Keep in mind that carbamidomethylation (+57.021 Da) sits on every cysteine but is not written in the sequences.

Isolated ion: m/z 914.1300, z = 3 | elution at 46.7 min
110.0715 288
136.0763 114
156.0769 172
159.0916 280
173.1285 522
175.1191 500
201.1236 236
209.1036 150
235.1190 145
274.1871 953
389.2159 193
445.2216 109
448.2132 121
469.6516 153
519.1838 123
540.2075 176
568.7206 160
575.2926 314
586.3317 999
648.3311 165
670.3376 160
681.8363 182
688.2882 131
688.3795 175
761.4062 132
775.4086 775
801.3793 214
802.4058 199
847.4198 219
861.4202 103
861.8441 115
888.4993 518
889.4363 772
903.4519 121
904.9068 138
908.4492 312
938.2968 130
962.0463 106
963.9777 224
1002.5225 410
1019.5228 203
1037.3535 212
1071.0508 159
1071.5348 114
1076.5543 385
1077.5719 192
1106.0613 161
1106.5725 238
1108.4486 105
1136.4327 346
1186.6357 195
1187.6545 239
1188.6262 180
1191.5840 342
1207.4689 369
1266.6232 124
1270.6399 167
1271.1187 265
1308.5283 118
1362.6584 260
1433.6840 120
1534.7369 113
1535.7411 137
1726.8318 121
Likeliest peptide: SISNQANVHQSVISSWLSTDPAKDR, probability 90%
Monoisotopic mass: 2739.3576 Da | Mass error: +3.8 ppm | Protein: Nucleoporin Nup43 (NUP43, Q8NFH3) | Residues: 315-339 | Neutral mass: 2739.368 Da | Residues the ladder does not order: S1-I2, S3-Q5, A6-I13, S14-W16, T19-D20, P21-D24
Matched peaks: 175.1191 = y1, 586.3317 = y5, 802.4058 = y7, 889.4363 = y8, 445.2216 = y8++, 1002.5225 = y9, 1362.6584 = y12, 681.8363 = y12++, 1106.0613 = y20++, 1270.6399 = y23++, 847.4198 = y23+++, 201.1236 = b2, 1535.7411 = b15-NH3, 861.4202 = b16-NH3++, 173.1285 = a2, 908.4492 = parent-NH3+++, 110.0715 = imm. H, 159.0916 = imm. W, 1106.5725 = y20++ isotope

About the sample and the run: Source organism: Homo sapiens. The experiment used HCD for fragmentation.